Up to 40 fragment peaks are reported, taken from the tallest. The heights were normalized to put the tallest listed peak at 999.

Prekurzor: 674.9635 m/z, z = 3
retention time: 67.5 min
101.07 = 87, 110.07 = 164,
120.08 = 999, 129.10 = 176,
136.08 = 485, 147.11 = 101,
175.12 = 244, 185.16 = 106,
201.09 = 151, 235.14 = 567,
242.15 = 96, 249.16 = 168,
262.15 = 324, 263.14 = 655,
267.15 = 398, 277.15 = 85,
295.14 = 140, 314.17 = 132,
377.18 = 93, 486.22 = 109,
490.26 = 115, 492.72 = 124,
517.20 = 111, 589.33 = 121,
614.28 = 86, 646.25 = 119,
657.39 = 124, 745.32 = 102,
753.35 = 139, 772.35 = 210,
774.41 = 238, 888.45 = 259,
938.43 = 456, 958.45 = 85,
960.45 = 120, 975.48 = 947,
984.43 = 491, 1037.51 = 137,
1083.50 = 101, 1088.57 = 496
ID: FFESYHEVPDGTQC[Propionamide]HR (0.40)
Labelled peaks: Imm-F (120.08); y8 (984.43); Imm-Y (136.08); a2 (267.15); y1 (175.12); y6 (772.35); Imm-H (110.07); b2 (295.14); y8^2+ (492.72); int ESYH (517.20); y3 (486.22); y9 (1083.50); Imm-Q (101.07); y4 (614.28)

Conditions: Derived from Mus musculus. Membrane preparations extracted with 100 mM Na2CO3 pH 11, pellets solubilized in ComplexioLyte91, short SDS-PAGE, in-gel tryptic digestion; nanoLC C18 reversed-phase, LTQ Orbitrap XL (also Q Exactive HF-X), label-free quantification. Recorded for this sample: genotype: wild type; material: intestine; extract: integral membrane fraction (carbonate-extracted); time: adult. Digest: trypsin.